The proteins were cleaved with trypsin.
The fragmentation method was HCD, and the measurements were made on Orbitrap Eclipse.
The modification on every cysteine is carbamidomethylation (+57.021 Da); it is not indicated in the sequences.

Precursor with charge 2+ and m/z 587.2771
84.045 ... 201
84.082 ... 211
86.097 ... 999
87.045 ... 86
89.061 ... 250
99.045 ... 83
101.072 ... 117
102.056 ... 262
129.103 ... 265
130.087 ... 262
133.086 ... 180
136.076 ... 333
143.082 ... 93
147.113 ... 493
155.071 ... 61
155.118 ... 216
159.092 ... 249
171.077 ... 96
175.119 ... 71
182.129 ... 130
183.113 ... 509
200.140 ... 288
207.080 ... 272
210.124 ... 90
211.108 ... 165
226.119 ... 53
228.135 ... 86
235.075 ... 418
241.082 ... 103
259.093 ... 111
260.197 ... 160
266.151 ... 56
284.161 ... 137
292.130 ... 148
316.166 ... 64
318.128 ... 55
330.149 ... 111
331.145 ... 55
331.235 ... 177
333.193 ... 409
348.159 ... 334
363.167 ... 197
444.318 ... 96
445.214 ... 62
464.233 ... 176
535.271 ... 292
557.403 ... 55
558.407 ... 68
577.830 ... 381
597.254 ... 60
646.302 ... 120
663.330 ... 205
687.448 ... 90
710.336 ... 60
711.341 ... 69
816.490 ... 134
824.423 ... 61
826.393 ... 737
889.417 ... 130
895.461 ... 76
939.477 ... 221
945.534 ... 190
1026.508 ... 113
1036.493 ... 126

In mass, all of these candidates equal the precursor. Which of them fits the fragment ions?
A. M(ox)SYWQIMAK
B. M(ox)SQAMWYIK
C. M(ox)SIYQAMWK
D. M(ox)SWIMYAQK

The answer is C. Tally of matched b and y ions: 4 for A, 5 for B, 10 for C and 4 for D.

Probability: 0.99
Fragment assignments: y1 (147.113) | y2 (333.193) | y3 (464.233) | y4 (535.271) | y5 (663.330) | y6 (826.393) | y7 (939.477) | y8 (1026.508) | b2 (235.075) | b3 (348.159) | y1-H2O (129.103) | y1-NH3 (130.087) | y2-NH3 (316.166) | y5-NH3 (646.302) | b2-CH4SO (171.077) | b3-CH4SO (284.161) | b3-H2O (330.149) | a2 (207.080) | int YQ (292.130) | int MW (318.128) | int QAM (331.145) | int YQA (363.167) | immonium Q-NH3 (84.045) | immonium K-NH3 (84.082) | immonium L/I (86.097) | immonium Q (101.072) | immonium Y (136.076) | immonium W (159.092)